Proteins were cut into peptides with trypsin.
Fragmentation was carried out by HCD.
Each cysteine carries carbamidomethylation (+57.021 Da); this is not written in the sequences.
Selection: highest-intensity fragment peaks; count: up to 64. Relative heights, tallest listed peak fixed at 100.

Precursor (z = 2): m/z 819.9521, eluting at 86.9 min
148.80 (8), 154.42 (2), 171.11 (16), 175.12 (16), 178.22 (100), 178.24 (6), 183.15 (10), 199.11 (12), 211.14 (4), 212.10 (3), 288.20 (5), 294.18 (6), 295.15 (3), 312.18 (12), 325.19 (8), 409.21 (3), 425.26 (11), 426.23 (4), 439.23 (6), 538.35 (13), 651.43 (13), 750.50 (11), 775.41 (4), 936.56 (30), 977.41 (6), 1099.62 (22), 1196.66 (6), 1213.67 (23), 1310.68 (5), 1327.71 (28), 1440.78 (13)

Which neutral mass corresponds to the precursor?
1637.890 Da, obtained as 2 × (m/z − 1.00728).

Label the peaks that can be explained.
175.12 -> y1 +R, 425.26 -> y3 +LH, 538.35 -> y4 +L, 651.43 -> y5 +I, 750.50 -> y6 +V, 936.56 -> y8 +DA, 1099.62 -> y9 +Y, 1213.67 -> y10 +N, 1440.78 -> y12 +LN, 199.11 -> b2 +TP, 426.23 -> b4 +LN, 295.15 -> y2-NH3, 294.18 -> b3-H2O, 409.21 -> b4-NH3, 171.11 -> a2, 183.15 -> internal-PL-CO, 211.14 -> internal-PL, 325.19 -> internal-PLN, 439.23 -> internal-PLNN

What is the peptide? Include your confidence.
TPLNNYDAVILLHR
Match confidence: almost certain, 99%